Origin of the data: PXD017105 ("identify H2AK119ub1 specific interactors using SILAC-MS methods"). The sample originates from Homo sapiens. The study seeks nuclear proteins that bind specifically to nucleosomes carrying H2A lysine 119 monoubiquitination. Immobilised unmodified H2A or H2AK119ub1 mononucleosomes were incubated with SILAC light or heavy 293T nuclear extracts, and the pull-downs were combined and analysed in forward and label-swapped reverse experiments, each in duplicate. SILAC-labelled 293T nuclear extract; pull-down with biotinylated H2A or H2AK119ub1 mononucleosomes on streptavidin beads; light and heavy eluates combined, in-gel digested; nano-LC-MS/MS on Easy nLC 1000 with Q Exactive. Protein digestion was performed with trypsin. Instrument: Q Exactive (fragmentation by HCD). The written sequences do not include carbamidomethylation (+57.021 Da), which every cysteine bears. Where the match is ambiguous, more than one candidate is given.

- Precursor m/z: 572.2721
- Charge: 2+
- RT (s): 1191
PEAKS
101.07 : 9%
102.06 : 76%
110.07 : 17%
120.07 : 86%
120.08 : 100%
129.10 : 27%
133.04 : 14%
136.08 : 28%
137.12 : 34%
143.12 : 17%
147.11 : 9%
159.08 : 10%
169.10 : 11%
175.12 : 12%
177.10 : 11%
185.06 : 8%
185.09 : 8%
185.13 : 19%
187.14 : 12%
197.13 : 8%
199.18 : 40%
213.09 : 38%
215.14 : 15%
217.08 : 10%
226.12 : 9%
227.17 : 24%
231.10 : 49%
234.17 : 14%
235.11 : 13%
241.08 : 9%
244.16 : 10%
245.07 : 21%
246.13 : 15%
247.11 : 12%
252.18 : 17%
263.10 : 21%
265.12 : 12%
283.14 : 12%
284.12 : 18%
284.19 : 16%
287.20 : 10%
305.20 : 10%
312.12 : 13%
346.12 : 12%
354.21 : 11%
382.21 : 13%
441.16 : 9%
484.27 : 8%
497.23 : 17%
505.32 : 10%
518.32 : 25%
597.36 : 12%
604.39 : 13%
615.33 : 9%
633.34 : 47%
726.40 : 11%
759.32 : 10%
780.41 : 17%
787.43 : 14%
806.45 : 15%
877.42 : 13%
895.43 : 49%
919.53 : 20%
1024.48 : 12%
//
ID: K[Label:13C(6)15N(2)]PAGGVDFDET (99%)
Chemical formula: C43[13C]6H74N10[15N]2O19; Calculated mass: 1142.5335 Da; Explained intensity: 52%; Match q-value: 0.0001
Interpreted peaks:
102.06 → y_1-H2O
120.07 → y_1
120.08 → immonium F
169.10 → internal-PA
217.08 → internal-DE-CO
226.12 → internal-PAG
231.10 → y_2-H2O
234.17 → b_2
235.11 → internal-DF-CO
245.07 → internal-DE
263.10 → internal-DF
283.14 → internal-PAGG
287.20 → b_3-H2O
305.20 → b_3
346.12 → y_3-H2O
382.21 → internal-PAGGV
497.23 → internal-PAGGVD
518.32 → b_6
615.33 → b_7-H2O
633.34 → b_7
780.41 → b_8
877.42 → b_9-H2O
895.43 → b_9
1024.48 → b_10